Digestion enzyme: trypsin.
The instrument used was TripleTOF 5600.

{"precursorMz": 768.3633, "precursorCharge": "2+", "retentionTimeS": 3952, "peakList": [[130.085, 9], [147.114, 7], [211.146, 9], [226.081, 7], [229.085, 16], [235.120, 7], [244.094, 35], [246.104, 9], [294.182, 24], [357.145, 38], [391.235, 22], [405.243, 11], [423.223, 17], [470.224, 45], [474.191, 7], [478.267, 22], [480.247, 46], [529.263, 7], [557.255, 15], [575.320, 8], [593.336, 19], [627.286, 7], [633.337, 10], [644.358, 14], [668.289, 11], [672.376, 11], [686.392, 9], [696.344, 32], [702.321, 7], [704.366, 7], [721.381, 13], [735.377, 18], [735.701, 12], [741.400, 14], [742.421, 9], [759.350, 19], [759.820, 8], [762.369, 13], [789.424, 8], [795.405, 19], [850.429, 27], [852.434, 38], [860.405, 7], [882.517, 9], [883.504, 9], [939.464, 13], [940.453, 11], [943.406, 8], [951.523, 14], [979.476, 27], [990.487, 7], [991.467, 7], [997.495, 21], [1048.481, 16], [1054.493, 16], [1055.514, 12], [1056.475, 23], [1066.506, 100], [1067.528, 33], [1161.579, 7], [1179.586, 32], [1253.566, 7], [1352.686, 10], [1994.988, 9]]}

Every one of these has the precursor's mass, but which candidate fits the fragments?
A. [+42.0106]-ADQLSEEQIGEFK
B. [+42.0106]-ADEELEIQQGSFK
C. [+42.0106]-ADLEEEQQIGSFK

Answer: A, [+42.0106]-ADQLSEEQIGEFK.

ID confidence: 99%
Matched peaks: 147.114: y1, 294.182: y2, 423.223: y3, 480.247: y4, 593.336: y5, 721.381: y6, 850.429: y7, 979.476: y8, 1066.506: y9, 1179.586: y10, 229.085: b2, 357.145: b3, 470.224: b4, 557.255: b5, 943.406: b8, 1056.475: b9, 130.085: y1-NH3, 575.320: y5-H2O, 704.366: y6-NH3, 1048.481: y9-H2O, 1161.579: y10-H2O, 668.289: b6-H2O, 529.263: a5, 759.350: prec-H2O++, 244.094: int DQ